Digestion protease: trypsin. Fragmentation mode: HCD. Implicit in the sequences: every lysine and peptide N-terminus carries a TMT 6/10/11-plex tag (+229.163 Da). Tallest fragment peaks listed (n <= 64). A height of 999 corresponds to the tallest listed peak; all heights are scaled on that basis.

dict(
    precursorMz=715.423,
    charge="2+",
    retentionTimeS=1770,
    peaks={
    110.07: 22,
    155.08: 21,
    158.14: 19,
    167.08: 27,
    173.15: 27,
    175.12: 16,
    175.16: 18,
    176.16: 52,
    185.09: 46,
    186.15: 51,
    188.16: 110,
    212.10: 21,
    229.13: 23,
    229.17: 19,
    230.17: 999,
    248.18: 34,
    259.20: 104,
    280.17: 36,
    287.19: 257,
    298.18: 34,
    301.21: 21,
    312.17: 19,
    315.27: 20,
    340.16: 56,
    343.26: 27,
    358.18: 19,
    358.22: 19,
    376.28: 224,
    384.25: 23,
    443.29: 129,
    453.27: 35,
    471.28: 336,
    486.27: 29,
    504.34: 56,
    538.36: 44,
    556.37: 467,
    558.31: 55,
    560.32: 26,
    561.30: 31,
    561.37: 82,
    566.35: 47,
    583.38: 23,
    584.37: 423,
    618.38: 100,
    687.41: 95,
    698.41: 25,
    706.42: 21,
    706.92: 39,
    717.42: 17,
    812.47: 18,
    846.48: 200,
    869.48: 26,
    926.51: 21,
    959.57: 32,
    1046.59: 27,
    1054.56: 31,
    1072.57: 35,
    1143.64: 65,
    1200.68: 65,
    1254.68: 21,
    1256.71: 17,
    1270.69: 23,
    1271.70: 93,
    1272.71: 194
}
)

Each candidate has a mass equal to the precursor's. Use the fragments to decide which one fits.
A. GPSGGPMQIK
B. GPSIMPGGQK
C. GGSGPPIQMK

The peptide is GPSIMPGGQK (B). Matches (b and y ions) = 8 for A, 16 for B and 4 for C.

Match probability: 99%
Annotated peaks: 155.08 -> int PG; 167.08 -> int PS-H2O; 185.09 -> int PS; 212.10 -> int PGG; 230.17 -> cleaved tag; 259.20 -> a1; 280.17 -> int PSI-H2O; 287.19 -> b1; 298.18 -> int PSI; 340.16 -> int PGGQ; 358.22 -> y5(2+); 376.28 -> y1; 384.25 -> b2; 443.29 -> a3; 453.27 -> b3-H2O; 471.28 -> b3; 504.34 -> y2; 556.37 -> a4; 561.37 -> y3; 566.35 -> b4-H2O; 584.37 -> b4; 618.38 -> y4; 698.41 -> y5-NH3; 706.42 -> precursor-H2O(2+); 706.92 -> precursor-NH3(2+); 812.47 -> b6; 846.48 -> y6; 869.48 -> b7; 926.51 -> b8; 959.57 -> y7; 1046.59 -> y8; 1054.56 -> b9; 1143.64 -> y9